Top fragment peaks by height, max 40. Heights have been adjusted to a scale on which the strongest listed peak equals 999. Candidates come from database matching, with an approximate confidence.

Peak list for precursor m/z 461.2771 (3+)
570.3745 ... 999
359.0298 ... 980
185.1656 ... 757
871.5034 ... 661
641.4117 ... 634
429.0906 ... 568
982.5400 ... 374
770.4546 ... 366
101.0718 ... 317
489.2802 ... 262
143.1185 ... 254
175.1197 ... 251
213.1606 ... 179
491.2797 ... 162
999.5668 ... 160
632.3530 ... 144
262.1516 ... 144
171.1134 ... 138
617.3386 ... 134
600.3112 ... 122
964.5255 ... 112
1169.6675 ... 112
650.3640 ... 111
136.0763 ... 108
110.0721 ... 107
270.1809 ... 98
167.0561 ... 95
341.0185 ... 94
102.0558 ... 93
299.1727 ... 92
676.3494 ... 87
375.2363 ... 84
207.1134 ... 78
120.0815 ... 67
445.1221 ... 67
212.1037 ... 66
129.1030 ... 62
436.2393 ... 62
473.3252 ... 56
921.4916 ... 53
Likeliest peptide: IVGLQTEAPLK(cam)R 75%
Fragment annotation:
570.3745 ... 999 (y4)
359.0298 ... 980 (unassigned)
185.1656 ... 757 (a2)
871.5034 ... 661 (y7)
641.4117 ... 634 (y5)
429.0906 ... 568 (unassigned)
982.5400 ... 374 (y8-NH3)
770.4546 ... 366 (y6)
101.0718 ... 317 (immonium Q)
489.2802 ... 262 (unassigned)
143.1185 ... 254 (GL-CO internal)
175.1197 ... 251 (y1)
213.1606 ... 179 (b2)
491.2797 ... 162 (y8-H2O^2)
999.5668 ... 160 (y8)
632.3530 ... 144 (unassigned)
262.1516 ... 144 (unassigned)
171.1134 ... 138 (GL internal)
617.3386 ... 134 (unassigned)
600.3112 ... 122 (unassigned)
964.5255 ... 112 (unassigned)
1169.6675 ... 112 (y10)
650.3640 ... 111 (unassigned)
136.0763 ... 108 (unassigned)
110.0721 ... 107 (unassigned)
270.1809 ... 98 (b3)
167.0561 ... 95 (unassigned)
341.0185 ... 94 (unassigned)
102.0558 ... 93 (immonium E)
299.1727 ... 92 (GLQ internal)
676.3494 ... 87 (unassigned)
375.2363 ... 84 (unassigned)
207.1134 ... 78 (unassigned)
120.0815 ... 67 (unassigned)
445.1221 ... 67 (unassigned)
212.1037 ... 66 (unassigned)
129.1030 ... 62 (unassigned)
436.2393 ... 62 (unassigned)
473.3252 ... 56 (y3)
921.4916 ... 53 (unassigned)

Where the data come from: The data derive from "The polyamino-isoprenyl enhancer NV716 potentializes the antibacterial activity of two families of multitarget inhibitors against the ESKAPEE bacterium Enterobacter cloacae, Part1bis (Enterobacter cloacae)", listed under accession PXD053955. Taxon: Enterobacter cloacae. The study tests whether the membrane-permeabilizing enhancer NV716 lets oxadiazolone (OX) and cyclipostin/cyclophostin (CyC) inhibitors act on Enterobacter cloacae. It identifies their protein targets by click-chemistry activity-based protein profiling. Cultures were treated with alkyne probes iBPyneOX or CyC32yne plus NV716, or DMSO plus NV716 as the control. Biotin-clicked proteins were enriched on streptavidin and compared by label-free quantification. Sample details: strain: ATCC 23355; material: cell lysate; extract: streptavidin enrichment of click-labelled proteins. The proteins were cleaved with trypsin. Mass spectrometer: Q Exactive Plus. Multiply charged fragments may be listed at their singly charged m/z, since the data were charge-deconvoluted.